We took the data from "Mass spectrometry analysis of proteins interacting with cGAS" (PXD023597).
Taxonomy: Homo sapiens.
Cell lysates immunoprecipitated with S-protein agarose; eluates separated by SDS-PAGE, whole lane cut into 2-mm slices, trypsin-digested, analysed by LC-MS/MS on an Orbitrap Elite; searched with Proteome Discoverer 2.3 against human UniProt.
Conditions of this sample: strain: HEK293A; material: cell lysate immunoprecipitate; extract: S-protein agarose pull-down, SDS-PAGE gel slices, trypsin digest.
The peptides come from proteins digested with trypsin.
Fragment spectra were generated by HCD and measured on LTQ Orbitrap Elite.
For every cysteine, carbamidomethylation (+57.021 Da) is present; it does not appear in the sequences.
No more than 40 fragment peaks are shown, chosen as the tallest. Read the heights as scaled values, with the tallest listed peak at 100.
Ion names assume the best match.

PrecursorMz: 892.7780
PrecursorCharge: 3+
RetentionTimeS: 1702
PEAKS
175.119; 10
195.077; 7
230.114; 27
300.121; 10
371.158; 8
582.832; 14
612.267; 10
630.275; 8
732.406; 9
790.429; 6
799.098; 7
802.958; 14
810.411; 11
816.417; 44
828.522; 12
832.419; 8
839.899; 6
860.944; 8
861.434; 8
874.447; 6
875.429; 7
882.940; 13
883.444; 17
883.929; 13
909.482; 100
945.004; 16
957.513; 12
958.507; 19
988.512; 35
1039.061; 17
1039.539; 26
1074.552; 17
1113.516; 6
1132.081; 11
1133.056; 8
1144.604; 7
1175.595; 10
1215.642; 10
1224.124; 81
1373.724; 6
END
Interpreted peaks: 175.119: y1; 230.114: b2; 300.121: int PSD; 371.158: int PSDA; 582.832: y11^2; 732.406: y14^2; 816.417: y25^3; 860.944: y17^2; 909.482: y18^2; 945.004: y19^2; 988.512: y20^2; 1074.552: y22^2; 1132.081: y23^2; 1175.595: y24^2; 1224.124: y25^2
Likeliest peptide: TQPSDATSAPGAEGLEPPAAREPALSR (confidence 0.90)
Modifications: none
Elemental formula: C112H182N34O42
Calculated mass: 2675.3151 Da
Precursor error: -1.1 ppm
Intensity explained: 60%
Protein: Cyclic GMP-AMP synthase (CGAS, Q8N884)
Protein's organism: Homo sapiens
Residues whose order the peaks leave open: T1-Q2, A6-T7, G11-E13, G14-E16, P17-S26